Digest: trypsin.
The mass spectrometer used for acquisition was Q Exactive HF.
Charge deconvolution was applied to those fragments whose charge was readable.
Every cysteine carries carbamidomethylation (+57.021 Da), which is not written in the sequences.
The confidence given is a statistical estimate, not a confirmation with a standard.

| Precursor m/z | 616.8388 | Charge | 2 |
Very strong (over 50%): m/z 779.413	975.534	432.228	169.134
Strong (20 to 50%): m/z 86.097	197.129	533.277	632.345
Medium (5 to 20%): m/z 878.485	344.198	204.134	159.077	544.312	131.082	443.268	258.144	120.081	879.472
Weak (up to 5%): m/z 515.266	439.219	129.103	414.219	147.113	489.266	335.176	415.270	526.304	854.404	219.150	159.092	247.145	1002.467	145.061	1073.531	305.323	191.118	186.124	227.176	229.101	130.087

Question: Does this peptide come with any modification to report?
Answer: Nope.

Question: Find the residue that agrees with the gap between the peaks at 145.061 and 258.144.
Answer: A difference of 113.083 is observed; it matches leucine or isoleucine (L/I), residue mass 113.084.

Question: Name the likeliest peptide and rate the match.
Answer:
1) SGIPVFVTPMGK (0.99)

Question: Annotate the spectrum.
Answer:
y1	147.113
y2	204.134
y3	335.176
y4	432.228
y5	533.277
y6	632.345
y7	779.413
y8	878.485
y9	975.534
b2	145.061
b3	258.144
y1-H2O	129.103
y1-NH3	130.087
y2-H2O	186.124
y4-H2O	414.219
y5-H2O	515.266
internal-PV-CO	169.134
internal-PV	197.129
internal-VF-CO	219.150
internal-PM	229.101
internal-VF	247.145
internal-PVF	344.198
internal-PVFV	443.268
internal-PVFVT	544.312
imm L/I	86.097
imm F	120.081

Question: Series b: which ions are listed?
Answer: b2 and b3.

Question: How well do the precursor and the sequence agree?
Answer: m/z calculated: 616.8390. Resulting error: -0.4 ppm.